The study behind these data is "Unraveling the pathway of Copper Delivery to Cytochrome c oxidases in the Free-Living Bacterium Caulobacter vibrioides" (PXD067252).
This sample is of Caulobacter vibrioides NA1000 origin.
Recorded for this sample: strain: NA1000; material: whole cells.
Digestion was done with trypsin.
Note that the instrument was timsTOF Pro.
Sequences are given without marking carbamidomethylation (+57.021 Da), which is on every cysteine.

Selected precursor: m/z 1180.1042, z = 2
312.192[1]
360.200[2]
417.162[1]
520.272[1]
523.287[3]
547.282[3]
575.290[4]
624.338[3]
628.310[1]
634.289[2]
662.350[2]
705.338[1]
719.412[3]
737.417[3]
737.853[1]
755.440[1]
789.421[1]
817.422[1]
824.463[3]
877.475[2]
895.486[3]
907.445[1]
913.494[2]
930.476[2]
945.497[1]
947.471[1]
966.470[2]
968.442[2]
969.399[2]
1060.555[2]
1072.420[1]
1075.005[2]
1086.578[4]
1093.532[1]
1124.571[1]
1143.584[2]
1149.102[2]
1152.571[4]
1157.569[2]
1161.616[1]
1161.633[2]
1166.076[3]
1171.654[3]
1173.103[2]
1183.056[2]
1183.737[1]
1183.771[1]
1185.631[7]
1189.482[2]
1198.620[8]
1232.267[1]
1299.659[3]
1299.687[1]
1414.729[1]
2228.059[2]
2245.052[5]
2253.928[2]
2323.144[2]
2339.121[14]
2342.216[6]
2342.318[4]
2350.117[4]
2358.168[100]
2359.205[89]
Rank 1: STPIAATLSAFTGPVQIETNGQR
Confidence: strong
Monoisotopic mass: 2358.2179 Da; Precursor error: -10.2 ppm; Matched intensity: 12%; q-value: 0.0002; Neutral mass: 2358.194 Da; Order not fixed by the main ion series: S1-A5, A6-L8, S9-A10, G13-Q16, I17-E18, T19-N20, G21-R23
Interpreted peaks:
m/z 1198.620: y11
m/z 575.290: y5
m/z 895.486: b10-18
m/z 737.417: b8-18
m/z 824.463: b9-18
m/z 624.338: b7-18
m/z 1299.659: y12
m/z 523.287: b6-18
m/z 1060.555: b11
m/z 1143.584: b12-18
m/z 913.494: b10
m/z 360.200: y3
m/z 817.422: y7
m/z 755.440: b8
m/z 945.497: y18^2+
m/z 1161.616: b12
m/z 1124.571: y10-17